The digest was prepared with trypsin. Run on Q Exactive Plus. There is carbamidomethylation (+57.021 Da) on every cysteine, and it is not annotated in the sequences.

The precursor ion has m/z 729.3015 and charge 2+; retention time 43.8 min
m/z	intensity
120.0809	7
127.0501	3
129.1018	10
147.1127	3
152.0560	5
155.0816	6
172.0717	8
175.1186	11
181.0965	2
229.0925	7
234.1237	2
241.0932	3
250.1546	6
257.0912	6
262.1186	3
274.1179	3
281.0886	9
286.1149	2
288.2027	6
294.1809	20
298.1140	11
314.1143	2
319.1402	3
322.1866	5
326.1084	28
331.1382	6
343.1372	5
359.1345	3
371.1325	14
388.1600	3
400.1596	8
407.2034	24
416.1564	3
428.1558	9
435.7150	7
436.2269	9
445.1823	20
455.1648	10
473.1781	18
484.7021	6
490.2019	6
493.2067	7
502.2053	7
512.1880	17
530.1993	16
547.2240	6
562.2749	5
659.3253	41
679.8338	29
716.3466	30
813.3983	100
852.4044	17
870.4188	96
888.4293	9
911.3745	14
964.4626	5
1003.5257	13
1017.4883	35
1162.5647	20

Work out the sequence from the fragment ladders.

Precursor m/z 729.3015, charge 2+, neutral mass 1456.588 Da.

y series, read from the C-terminus, starting from water plus a proton (19.018):
y1 175.1186: +156.1008 = R
y2 322.1866: +147.0680 = F
y3 436.2269: +114.0403 = N
y ion 911.3745: +475.1476 = residues left unassigned
Mass difference, last y ion to MH+: 546.22 = residues left unassigned

Starting from a proton (1.007), the b series reads from the N-terminus:
b ion 172.0717: +171.0644 = a mass that would fit G + N
b ion 229.0925: +57.0208 = G
b ion 343.1372: +114.0447 = N
b ion 490.2019: +147.0647 = F
b ion 547.2240: +57.0221 = G

Partial sequence: [171.0644 Da]GNFG[475.1476 Da]NFR.

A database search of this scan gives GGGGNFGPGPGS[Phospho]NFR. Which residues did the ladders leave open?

The gap of 171.0644 is GGG, calculated 171.064.
The gap of 475.1476 is PGPGS[Phospho], calculated 475.147.
Whole peptide: calculated 1456.588 Da, measured 1456.588.

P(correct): 99%
What each peak is:
mz,ion
120.0809,imm. F
155.0816,GP internal
172.0717,b3
175.1186,y1
229.0925,b4
234.1237,NF-CO internal
262.1186,NF internal
286.1149,GGGN internal
319.1402,GNF internal
322.1866,y2
326.1084,b5-NH3
343.1372,b5
407.2034,y8-H3PO4++
435.7150,y9-H3PO4++
436.2269,y3
473.1781,b6-NH3
484.7021,y9++
490.2019,b6
530.1993,b7-NH3
547.2240,b7
562.2749,y5-H3PO4
659.3253,y6-H3PO4
716.3466,y7-H3PO4
813.3983,y8-H3PO4
870.4188,y9-H3PO4
911.3745,y8
1017.4883,y10-H3PO4